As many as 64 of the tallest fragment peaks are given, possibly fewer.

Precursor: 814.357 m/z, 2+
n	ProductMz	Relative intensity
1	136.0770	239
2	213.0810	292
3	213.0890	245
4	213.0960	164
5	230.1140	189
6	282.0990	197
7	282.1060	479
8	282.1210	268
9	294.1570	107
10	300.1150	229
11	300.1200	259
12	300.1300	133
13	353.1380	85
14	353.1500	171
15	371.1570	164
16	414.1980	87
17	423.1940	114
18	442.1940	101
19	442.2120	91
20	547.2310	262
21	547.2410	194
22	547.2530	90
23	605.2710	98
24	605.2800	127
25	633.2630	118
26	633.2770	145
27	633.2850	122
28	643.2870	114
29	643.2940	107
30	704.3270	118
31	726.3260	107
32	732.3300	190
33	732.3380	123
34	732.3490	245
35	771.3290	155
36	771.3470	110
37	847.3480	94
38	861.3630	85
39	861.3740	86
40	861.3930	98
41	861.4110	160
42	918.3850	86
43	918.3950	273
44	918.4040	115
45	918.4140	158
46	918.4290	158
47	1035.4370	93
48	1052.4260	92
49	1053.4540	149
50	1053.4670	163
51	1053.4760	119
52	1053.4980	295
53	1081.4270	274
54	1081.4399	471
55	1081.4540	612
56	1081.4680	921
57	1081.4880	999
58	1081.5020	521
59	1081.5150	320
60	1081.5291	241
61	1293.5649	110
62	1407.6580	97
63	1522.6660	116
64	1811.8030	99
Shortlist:
* FYQGHVEGYPDSAAS (99%)
Share of listed intensity explained: 33% | Cleavages seen: 8 of 14 | Taxon: Homo sapiens | Observed mass: 1626.699 Da | Order not shown by the fragments: F1-H5, P10-D11, S12-A13
Assignments:
136.0770 → imm. Y
230.1140 → y3-H2O
282.1060 → int(PDS-H2O)
294.1570 → int(GHV)
300.1200 → int(PDS)
371.1570 → int(PDSA)
423.1940 → int(GHVE)
442.1940 → int(PDSAA)
547.2310 → y6
605.2800 → a5
633.2770 → b5
726.3260 → b13^2
732.3300 → y14-NH3^2
732.3490 → b6
861.3930 → b7
918.4140 → b8
1053.4760 → a9
1081.4680 → b9
1293.5649 → b11
1522.6660 → b14

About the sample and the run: The biological source of the sample is Homo sapiens. Sample conditions: run type: fraction series; strain: IHW09004; material: HLA-homozygous B lymphoblastoid cells; medium: RPMI with 15% fetal bovine serum and sodium pyruvate; extract: HLA-DQ-bound peptides (SPVL3 antibody affinity eluate); fraction: RP-HPLC fraction 18. These are peptides measured without any protease digest. Analysis was carried out on TripleTOF 5600.